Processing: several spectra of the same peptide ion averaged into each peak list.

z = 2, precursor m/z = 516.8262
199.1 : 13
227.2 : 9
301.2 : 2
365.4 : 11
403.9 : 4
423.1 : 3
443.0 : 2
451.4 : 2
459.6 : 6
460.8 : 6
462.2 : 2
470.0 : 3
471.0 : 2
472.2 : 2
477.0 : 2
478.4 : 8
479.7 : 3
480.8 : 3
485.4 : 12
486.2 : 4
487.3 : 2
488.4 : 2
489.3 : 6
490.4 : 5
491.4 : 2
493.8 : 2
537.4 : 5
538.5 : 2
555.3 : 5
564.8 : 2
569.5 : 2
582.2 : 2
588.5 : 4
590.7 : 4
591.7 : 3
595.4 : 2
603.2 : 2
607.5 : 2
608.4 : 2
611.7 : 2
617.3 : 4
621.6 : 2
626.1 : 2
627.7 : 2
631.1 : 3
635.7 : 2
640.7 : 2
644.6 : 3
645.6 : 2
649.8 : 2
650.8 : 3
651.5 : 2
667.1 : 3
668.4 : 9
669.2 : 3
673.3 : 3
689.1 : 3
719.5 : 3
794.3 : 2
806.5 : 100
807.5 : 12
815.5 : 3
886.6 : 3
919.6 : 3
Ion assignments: 365.4: y3; 478.4: y4; 719.5: y6; 806.5: y7; 919.6: y8; 227.2: b2; 555.3: b5; 668.4: b6; 815.5: b7; 886.6: b8; 537.4: b5-H2O; 651.5: b6-NH3; 199.1: a2; 538.5: b5-H2O iso1; 807.5: y7 iso1
Sequence: IISQLLFAK
Match probability: 99%
Monoisotopic mass: 1031.6379 Da; Matched intensity: 57%; Backbone bonds with an ion: 7 of 8; From protein: Condensin complex subunit 1 (cnd1, O94679); Protein positions: 537-545; Species: Schizosaccharomyces pombe; Stretches of unproven order: Q4-L5

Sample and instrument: Sample from Schizosaccharomyces pombe. Ions fragmented via CID. Low-resolution MS/MS; allow 0.5 m/z on fragment masses.